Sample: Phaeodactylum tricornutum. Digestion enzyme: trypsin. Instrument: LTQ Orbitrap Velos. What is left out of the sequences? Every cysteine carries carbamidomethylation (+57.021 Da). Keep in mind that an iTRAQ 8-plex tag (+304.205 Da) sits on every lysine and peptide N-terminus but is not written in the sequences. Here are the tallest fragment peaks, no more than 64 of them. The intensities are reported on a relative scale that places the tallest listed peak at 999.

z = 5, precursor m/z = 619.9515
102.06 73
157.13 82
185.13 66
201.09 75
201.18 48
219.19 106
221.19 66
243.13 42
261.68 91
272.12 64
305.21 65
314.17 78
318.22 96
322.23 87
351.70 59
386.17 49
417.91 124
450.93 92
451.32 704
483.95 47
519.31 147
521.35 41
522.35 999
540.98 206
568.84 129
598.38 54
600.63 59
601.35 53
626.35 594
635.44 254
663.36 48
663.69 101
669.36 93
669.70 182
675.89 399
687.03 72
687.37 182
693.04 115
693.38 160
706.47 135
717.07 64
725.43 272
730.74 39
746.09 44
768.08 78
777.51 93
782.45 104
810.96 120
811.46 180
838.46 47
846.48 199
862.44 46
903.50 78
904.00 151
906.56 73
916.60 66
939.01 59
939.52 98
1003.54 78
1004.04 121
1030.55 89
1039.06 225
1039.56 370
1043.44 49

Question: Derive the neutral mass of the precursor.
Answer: The neutral mass is 3094.721 Da, from (m/z − 1.00728) × 5.

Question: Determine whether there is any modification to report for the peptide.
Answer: No reportable modification.

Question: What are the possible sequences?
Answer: NGEKVDVVNGANAEAIEAAIAK, probability 99%

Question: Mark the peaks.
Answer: y2 522.35; y1 451.32; b6^2+ 626.35; b7^2+ 675.89; b15^2+ iso1 1039.56; b8^2+ 725.43; y3 635.44; b15^2+ 1039.06; b11^2+ 846.48; b10^2+ iso1 811.46; b12^2+ iso1 904.00; b4^2+ 519.31; y4 706.47; b5^2+ 568.84; b14^2+ iso1 1004.04; b10^2+ 810.96; b9^2+ 782.45; b13^2+ iso1 939.52; y3^2+ 318.22; y5 777.51; y2^2+ 261.68; b15-NH3^2+ 1030.55; int(AI-CO) 157.13; b14^2+ 1003.54; int(VDV) 314.17; b12^2+ 903.50; int(AE) 201.09; imm(E) 102.06; y6 906.56; int(AI) 185.13; tag ion 305.21; int(AEA) 272.12; b13^2+ 939.01; y9-H2O^2+ 601.35; int(ANAE) 386.17; int(IE) 243.13

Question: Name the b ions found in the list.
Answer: b4, b5, b6, b7, b8, b9, b10, b11, b12, b13, b14 and b15.

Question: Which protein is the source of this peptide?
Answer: Thioredoxin domain-containing protein (PTTT1_LOCUS14042, A0A8J9X0Y8), residues 149 to 170.

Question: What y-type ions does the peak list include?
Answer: y1, y2, y3, y4, y5 and y6.